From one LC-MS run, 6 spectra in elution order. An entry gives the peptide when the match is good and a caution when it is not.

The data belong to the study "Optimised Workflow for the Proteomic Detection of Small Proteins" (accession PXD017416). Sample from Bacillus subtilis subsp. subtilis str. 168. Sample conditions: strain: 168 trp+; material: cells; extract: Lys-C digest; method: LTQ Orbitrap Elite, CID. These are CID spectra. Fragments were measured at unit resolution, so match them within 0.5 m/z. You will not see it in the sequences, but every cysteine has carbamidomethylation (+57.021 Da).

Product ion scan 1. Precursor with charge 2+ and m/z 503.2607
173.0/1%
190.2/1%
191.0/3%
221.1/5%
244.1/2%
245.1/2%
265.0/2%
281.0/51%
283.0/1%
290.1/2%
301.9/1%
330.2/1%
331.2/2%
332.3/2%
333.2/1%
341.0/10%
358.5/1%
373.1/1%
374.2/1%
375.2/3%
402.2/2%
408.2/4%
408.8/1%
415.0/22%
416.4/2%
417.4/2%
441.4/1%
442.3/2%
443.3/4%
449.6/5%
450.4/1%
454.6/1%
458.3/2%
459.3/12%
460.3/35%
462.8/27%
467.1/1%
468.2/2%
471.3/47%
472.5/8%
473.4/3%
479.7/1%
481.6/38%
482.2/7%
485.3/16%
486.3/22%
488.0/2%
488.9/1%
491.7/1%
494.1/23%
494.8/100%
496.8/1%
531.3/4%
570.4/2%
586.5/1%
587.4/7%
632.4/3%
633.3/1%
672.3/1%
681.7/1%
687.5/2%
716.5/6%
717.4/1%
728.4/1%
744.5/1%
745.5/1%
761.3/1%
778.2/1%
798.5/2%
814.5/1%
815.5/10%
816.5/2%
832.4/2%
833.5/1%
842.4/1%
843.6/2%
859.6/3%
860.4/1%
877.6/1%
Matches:
1. [+43.0058]-M[+15.9949]VEGRLNK: 75%
Explained peaks: 494.1 p-H2O++, 815.5 y7, 587.4 y5, 716.5 y6, 408.2 y7++, 191.0 b1, 632.4 b5, 859.6 b7, 458.3 b4-H2O, 816.5 y7 isotope, 570.4 y5-NH3, 633.3 b5 isotope, 860.4 b7 isotope, 717.4 y6 isotope

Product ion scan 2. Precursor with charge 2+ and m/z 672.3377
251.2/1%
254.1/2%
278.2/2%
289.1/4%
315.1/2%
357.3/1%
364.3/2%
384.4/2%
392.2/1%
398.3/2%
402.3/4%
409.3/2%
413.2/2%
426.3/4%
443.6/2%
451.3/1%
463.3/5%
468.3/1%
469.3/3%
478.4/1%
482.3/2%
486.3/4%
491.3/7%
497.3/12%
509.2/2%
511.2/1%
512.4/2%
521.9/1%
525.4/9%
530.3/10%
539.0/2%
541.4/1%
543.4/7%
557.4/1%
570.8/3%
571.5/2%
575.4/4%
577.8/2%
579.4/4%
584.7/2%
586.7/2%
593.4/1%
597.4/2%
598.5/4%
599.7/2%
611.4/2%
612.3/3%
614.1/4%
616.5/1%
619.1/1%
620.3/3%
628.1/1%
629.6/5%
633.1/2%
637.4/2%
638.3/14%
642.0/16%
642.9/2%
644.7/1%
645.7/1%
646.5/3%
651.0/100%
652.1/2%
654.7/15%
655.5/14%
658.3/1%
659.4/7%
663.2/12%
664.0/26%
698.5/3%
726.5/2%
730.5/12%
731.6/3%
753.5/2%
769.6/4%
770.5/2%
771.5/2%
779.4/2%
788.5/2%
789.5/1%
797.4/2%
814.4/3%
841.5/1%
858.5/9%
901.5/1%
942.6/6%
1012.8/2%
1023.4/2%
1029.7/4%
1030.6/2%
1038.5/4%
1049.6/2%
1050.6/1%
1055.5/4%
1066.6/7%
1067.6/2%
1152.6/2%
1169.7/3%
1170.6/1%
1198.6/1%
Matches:
1. DAQK[+43.0058]QAEQLNR: 65%
2. [+43.0058]-DAQKQAEQLNR: 25%
The peaks do not settle the modification site.
From protein: Uncharacterized protein YtxH (ytxH, P40780)
Taxon: Bacillus subtilis
Explained peaks, taking the likeliest candidate: 663.2 p-H2O++, 730.5 y6, 530.3 y4, 858.5 y7, 659.4 y5, 942.6 b8, 1055.5 b9, 402.3 y3, 1038.5 b9-NH3, 289.1 y2, 1029.7 y8, 579.4 y9++, 486.3 b4, 469.3 b4-NH3, 1169.7 b10, 814.4 b7, 731.6 y6 isotope, 597.4 b5-NH3, 797.4 b7-NH3, 512.4 y4-H2O, 1030.6 y8 isotope, 1170.6 b10 isotope

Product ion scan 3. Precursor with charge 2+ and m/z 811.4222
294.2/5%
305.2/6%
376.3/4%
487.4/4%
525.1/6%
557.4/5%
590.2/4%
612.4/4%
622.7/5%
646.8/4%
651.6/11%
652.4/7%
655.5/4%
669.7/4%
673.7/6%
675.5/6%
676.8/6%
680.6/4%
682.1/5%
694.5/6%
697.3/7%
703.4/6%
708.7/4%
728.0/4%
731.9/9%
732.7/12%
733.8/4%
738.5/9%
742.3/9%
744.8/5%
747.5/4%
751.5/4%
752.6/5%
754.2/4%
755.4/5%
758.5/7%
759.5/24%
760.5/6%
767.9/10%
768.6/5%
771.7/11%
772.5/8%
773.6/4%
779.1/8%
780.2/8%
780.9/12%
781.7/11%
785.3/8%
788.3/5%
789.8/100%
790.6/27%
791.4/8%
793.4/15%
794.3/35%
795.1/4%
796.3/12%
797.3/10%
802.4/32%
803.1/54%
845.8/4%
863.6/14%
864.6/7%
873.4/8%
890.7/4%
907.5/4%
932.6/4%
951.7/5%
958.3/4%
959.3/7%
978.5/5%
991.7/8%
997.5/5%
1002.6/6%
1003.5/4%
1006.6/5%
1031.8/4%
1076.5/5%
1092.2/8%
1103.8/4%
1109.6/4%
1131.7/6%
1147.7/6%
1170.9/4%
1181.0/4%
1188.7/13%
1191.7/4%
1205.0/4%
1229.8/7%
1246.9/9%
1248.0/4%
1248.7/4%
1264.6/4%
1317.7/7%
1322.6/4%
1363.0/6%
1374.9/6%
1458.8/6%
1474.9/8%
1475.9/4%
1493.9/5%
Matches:
1. [+43.0058]-RVMTLDMGTVVAGTK: 65%
Explained peaks: 802.4 p-H2O++, 759.5 b6, 863.6 y9, 732.7 y8, 742.3 b6-NH3, 1246.9 b11, 738.5 b14++, 1229.8 b11-NH3, 864.6 y9 isotope, 1317.7 b12, 1458.8 b14-NH3, 1147.7 b10, 760.5 b6 isotope, 1374.9 b13, 675.5 y7, 978.5 y10, 557.4 y6-NH3, 376.3 y4, 1248.0 b11 isotope, 733.8 y8 isotope, 890.7 b7

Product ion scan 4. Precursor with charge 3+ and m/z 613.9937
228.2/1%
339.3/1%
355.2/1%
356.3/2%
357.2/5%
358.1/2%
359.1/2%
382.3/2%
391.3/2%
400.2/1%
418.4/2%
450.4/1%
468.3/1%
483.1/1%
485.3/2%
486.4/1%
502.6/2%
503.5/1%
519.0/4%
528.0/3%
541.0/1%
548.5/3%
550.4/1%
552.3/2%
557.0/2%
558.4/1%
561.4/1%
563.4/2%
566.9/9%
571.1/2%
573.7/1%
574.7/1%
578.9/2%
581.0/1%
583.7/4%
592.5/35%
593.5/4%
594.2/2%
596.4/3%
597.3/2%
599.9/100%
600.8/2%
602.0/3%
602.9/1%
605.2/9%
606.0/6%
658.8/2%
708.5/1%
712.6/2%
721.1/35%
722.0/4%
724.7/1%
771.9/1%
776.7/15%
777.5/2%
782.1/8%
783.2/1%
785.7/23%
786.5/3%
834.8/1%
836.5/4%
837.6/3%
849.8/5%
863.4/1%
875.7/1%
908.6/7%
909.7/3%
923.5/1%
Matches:
1. [+43.0058]-VKEPLPEEYVYFRK: 75%
2. VK[+43.0058]EPLPEEYVYFRK: 5%
The peaks do not settle the modification site.
From protein: Alanine dehydrogenase (ald, Q08352)
Taxon: Bacillus subtilis
Explained peaks, taking the likeliest candidate: 721.1 y11++, 592.5 b5-H2O, 785.7 y12++, 776.7 y12-H2O++ or y12-NH3++, 566.9 y13+++, 605.2 b10-H2O++, 593.5 b5-H2O isotope, 836.5 b7, 596.4 y4-NH3

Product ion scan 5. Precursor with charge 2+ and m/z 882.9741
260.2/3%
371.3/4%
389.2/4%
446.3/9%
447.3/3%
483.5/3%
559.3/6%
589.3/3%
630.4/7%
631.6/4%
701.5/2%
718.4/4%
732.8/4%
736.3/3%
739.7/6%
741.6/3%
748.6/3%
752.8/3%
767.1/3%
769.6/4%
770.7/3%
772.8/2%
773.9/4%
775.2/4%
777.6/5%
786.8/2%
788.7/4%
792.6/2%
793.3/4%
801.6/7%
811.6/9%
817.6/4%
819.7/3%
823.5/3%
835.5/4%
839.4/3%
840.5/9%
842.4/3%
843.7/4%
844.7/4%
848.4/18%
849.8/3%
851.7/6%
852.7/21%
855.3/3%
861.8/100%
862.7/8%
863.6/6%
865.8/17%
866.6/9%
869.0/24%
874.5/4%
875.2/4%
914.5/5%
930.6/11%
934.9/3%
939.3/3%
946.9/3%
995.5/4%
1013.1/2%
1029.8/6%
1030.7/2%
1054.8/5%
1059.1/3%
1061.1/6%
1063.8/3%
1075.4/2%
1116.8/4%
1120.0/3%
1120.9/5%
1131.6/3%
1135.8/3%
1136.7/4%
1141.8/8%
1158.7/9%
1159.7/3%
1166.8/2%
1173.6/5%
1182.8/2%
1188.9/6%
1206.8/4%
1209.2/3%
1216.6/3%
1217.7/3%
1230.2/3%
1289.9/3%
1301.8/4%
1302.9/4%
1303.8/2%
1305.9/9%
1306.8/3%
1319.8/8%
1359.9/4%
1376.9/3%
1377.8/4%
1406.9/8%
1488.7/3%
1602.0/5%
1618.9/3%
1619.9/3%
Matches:
1. TGTVTFEVEK[+43.0058]AIGEIK: 90%
Precursor error: +1.8 ppm
Explained intensity: 20%
Bond coverage: 10 of 15
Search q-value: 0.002
From protein: Large ribosomal subunit protein uL1 (rplA, Q06797)
Taxon: Bacillus subtilis
Explained peaks: 930.6 y8, 1305.9 y11, 446.3 y4, 1158.7 y10, 1141.8 y10-NH3, 1319.8 b12, 1406.9 y12, 801.6 y7, 1602.0 b15-NH3, 1301.8 b12-H2O, 1206.8 b11, 835.5 b8, 718.4 b7-H2O, 1302.9 b12-H2O isotope, 1618.9 b15, 447.3 y4 isotope, 1159.7 y10 isotope, 1306.8 y11 isotope, 1619.9 b15 isotope, 736.3 b7, 589.3 b6-H2O, 1376.9 b13

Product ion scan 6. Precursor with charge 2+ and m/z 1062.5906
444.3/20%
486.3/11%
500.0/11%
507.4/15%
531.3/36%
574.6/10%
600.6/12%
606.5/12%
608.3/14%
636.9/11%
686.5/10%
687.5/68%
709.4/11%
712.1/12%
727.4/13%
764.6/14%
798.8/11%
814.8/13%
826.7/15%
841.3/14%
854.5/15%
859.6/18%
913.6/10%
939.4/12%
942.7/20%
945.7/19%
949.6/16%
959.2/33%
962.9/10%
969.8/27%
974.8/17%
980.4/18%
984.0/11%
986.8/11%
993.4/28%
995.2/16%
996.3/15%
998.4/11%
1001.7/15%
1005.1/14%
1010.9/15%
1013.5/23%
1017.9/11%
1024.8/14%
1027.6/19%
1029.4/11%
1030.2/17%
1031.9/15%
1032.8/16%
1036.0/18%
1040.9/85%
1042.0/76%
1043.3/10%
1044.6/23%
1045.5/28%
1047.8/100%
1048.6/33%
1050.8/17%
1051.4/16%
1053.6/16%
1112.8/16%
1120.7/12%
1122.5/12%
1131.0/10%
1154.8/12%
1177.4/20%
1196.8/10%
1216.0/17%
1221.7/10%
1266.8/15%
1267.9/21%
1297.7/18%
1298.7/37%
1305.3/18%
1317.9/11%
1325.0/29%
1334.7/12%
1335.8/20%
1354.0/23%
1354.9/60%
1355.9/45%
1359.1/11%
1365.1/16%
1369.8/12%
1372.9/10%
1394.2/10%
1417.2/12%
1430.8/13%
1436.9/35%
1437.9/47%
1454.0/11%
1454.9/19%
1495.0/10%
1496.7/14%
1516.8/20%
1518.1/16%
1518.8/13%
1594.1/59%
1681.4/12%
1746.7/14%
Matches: unassigned